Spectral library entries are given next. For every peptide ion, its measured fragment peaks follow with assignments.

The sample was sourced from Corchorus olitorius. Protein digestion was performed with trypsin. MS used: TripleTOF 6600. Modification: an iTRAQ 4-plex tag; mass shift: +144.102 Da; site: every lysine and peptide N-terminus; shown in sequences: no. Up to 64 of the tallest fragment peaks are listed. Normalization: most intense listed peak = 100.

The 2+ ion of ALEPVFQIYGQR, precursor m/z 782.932
(1107.595, 100%) y9, (216.148, 41%) b1, (458.277, 32%) b3, (472.273, 28%), (188.151, 27%) a1, (136.072, 27%), (145.107, 27%) cleaved tag, (1108.620, 23%), (1420.738, 23%), (155.080, 18%),
(476.071, 18%), (801.473, 18%) b6, (1349.738, 18%) y11, (120.088, 14%), (197.131, 14%) int. PV, (329.221, 14%) b2, (343.168, 14%) y3-17, (357.187, 14%), (383.154, 14%), (488.294, 14%) int. VFQI,
(523.247, 14%) y4, (636.379, 14%) b5-18, (803.462, 14%), (818.397, 14%), (1236.635, 14%) y10, (1421.813, 14%), (477.198, 9%), (477.327, 9%), (508.974, 9%), (563.303, 9%),
(564.754, 9%), (568.354, 9%), (576.200, 9%), (596.315, 9%), (654.392, 9%) b5, (692.898, 9%), (789.470, 9%), (864.412, 9%), (876.424, 9%), (929.495, 9%) b7,
(1010.558, 9%) y8, (1043.319, 9%), (1090.528, 9%) y9-17, (1218.632, 9%) y10-18, (1237.548, 9%), (1350.784, 9%), (1708.736, 9%), (1708.812, 9%), (899.407, 7%), (675.370, 5%) y11^2,
(1107.692, 5%), (840.416, 5%), (840.460, 5%), (929.552, 5%), (1042.396, 5%), (1042.455, 5%), (1107.753, 5%), (1123.570, 5%), (1123.627, 5%), (1218.578, 5%),
(1350.660, 5%), (1770.853, 4%), (1385.729, 4%), (1390.799, 4%) b11
Confidence: confident

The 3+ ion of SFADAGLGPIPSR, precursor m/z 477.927
(565.267, 100%) b4, (359.197, 90%) y3, (626.354, 64%) y6, (693.349, 46%) b6, (342.174, 44%) y3-17, (569.331, 41%) y5, (636.319, 33%) b5, (693.302, 32%), (175.125, 32%) y1, (529.330, 25%),
(145.110, 24%) cleaved tag, (232.141, 20%) b1, (245.138, 20%), (806.391, 20%) b7, (342.112, 16%), (379.220, 16%) b2, (450.244, 16%) b3, (694.336, 16%), (566.316, 12%), (127.085, 12%) int. GP-28,
(155.082, 12%) int. GP, (158.087, 12%) y1-17, (185.093, 12%) int. PS, (346.225, 12%), (472.292, 12%) y4, (528.350, 8%), (326.986, 8%), (661.359, 8%), (952.427, 8%), (964.551, 8%) y10-18,
(738.104, 4%), (738.153, 4%), (952.503, 4%), (964.482, 4%), (1218.644, 4%), (1036.540, 3%) y11-17, (1087.359, 3%)
Confidence: confident

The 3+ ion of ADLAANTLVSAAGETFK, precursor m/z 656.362
(515.293, 100%) b4, (700.374, 92%) b6, (586.327, 87%) b5, (783.401, 71%) b7-18, (291.213, 64%) y1, (801.420, 63%) b7, (725.396, 42%) y5, (444.258, 31%) b3, (331.172, 29%) b2, (438.285, 25%) y2,
(796.434, 19%) y6, (539.327, 14%) y3, (954.501, 9%) y8, (867.482, 4%) y7, (401.214, 3%), (726.390, 3%) y5 M+1, (392.210, 3%), (378.208, 3%), (513.294, 3%), (650.369, 3%) prec-18^3,
(145.110, 2%) cleaved tag, (420.262, 2%), (757.393, 2%), (668.375, 2%) y4, (672.377, 2%) a6, (1053.555, 2%) y9, (136.080, 2%), (401.729, 2%), (416.274, 2%), (914.505, 2%) b8,
(159.077, 2%) int. SA, (269.118, 2%), (120.080, 2%) Imm-F, (781.408, 2%), (198.084, 2%), (270.106, 2%), (896.507, 2%) b8-18, (246.196, 2%), (216.143, 2%) b1, (392.723, 2%),
(869.473, 2%), (797.453, 2%), (187.107, 2%) int. VS, (778.415, 2%) y6-18, (401.261, 1%), (707.385, 1%) y5-18, (258.105, 1%) int. AGE, (723.388, 1%), (287.140, 1%) int. ANT, (536.291, 1%),
(497.280, 1%) b4-18, (758.412, 1%), (171.077, 1%), (290.219, 1%), (329.175, 1%), (143.078, 1%) int. AA, (175.138, 1%), (221.123, 1%), (228.187, 1%), (359.161, 1%) int. AGET,
(434.759, 1%), (448.754, 1%), (585.337, 1%), (652.352, 1%)
Confidence: confident

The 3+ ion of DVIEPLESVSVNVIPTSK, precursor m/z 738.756
(601.333, 100%) b4, (576.349, 51%) y4, (472.289, 15%) b3, (378.244, 14%) y2, (291.213, 11%) y1, (602.346, 11%) b4 M+1, (1009.515, 9%) b8-18, (183.153, 9%) int. PL-28, (400.215, 9%) int. VSVN, (479.293, 7%) y3,
(811.461, 7%) b6, (940.506, 7%) b7, (359.211, 6%) b2, (260.141, 6%) b1, (256.140, 5%), (360.208, 5%), (599.321, 5%), (698.374, 5%) b5, (444.296, 5%) a3, (409.212, 5%),
(558.345, 5%) y4-18, (159.113, 4%), (301.153, 4%) int. SVN, (145.114, 4%), (186.118, 4%), (211.143, 4%) int. PL, (349.702, 4%), (378.290, 4%), (573.334, 4%) a4, (574.334, 4%),
(1195.619, 4%) b10-18, (1027.553, 4%) b8, (614.337, 4%), (159.090, 3%), (120.082, 3%), (169.096, 3%), (340.174, 3%), (470.278, 3%), (477.278, 3%), (552.296, 3%),
(571.563, 3%), (889.904, 3%), (937.553, 3%), (1304.293, 3%), (664.418, 3%), (689.435, 3%) y5, (690.427, 3%), (783.471, 3%) a6, (904.513, 3%), (910.491, 3%),
(1196.666, 3%), (1009.582, 2%), (717.080, 2%), (724.415, 2%), (811.553, 2%), (838.406, 2%), (991.497, 2%), (1005.537, 2%), (1061.538, 2%), (1109.590, 2%),
(1194.617, 2%), (1280.538, 2%), (1451.572, 2%), (1729.325, 2%)
Confidence: confident